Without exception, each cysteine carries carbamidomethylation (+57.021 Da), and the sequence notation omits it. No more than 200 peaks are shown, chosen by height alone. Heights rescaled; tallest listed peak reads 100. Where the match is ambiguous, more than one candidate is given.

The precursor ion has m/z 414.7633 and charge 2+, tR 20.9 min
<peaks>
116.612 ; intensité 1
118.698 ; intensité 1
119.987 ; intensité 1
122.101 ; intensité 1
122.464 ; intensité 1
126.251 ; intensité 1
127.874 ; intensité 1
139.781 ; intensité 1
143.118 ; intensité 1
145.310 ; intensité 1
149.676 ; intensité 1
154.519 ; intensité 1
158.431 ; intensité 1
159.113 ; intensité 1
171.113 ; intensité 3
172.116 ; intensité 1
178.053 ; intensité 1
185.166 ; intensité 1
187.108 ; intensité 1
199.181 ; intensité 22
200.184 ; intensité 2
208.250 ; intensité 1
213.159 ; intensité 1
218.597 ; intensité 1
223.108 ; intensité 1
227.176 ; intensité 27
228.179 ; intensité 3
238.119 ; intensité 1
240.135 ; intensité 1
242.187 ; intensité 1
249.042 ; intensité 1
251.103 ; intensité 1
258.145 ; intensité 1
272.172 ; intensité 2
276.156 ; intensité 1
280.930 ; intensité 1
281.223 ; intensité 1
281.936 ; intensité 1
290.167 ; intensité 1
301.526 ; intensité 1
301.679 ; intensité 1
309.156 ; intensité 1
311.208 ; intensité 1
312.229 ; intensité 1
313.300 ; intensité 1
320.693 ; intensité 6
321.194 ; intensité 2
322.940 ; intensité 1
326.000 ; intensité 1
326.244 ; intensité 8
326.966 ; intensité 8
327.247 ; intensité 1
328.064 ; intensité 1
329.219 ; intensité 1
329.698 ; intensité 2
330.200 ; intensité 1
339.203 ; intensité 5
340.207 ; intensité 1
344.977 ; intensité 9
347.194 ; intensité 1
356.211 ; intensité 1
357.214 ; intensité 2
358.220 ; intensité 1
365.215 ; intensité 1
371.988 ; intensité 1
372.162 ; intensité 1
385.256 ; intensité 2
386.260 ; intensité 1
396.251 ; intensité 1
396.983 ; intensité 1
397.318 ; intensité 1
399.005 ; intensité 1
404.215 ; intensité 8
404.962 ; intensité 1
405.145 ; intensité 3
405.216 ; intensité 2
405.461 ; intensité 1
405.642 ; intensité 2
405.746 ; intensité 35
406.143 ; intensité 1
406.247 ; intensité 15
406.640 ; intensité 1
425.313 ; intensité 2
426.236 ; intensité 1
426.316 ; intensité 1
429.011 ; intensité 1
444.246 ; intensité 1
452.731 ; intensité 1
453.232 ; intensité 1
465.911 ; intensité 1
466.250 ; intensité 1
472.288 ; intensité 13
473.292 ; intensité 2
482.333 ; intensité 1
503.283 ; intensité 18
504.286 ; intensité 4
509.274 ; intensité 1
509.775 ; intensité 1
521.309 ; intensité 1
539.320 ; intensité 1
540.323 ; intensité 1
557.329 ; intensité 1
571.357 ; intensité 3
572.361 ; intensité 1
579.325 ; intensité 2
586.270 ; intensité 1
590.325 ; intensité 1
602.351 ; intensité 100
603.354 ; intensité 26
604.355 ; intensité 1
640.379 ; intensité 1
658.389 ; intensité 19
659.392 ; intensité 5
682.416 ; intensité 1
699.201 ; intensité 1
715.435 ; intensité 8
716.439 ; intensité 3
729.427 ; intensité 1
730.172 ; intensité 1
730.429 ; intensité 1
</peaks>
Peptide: ILVVGAEK (near certain)
Mods: none; Share of listed intensity explained: 58%; Bond coverage: 7 of 7; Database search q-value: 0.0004; From protein: Probable manganese-dependent inorganic pyrophosphatase (ppaC, P65752); Residues: 264-271; Taxon: Staphylococcus aureus
Peak annotations: 185.17 [LV-28 internal]; 199.18 [a2]; 200.18 [a2 isotope]; 213.16 [LV internal]; 227.18 [b2]; 228.18 [b2 isotope]; 258.15 [y2-18]; 276.16 [y2]; 301.68 [y6^2+]; 312.23 [LVV internal]; 326.24 [b3]; 327.25 [b3 isotope]; 347.19 [y3]; 397.32 [a4]; 404.22 [y4]; 405.22 [y4 isotope]; 425.31 [b4]; 426.32 [b4 isotope]; 482.33 [b5]; 503.28 [y5]; 504.29 [y5 isotope]; 602.35 [y6]; 603.35 [y6 isotope]; 604.36 [y6 2nd isotope]; 682.42 [b7]; 715.44 [y7]; 716.44 [y7 isotope]

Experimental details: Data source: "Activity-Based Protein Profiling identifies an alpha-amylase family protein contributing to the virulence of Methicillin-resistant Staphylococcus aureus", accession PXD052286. Organism(s): Staphylococcus aureus. Sample conditions: strain: USA300 JE2; material: cells; medium: tryptic soy agar with 100 mM MgCl2; time: 24 h growth; extract: streptavidin enrichment of probe-labelled proteins. enzyme=trypsin. For these measurements the instrument was LTQ Orbitrap and fragmentation was done by CID.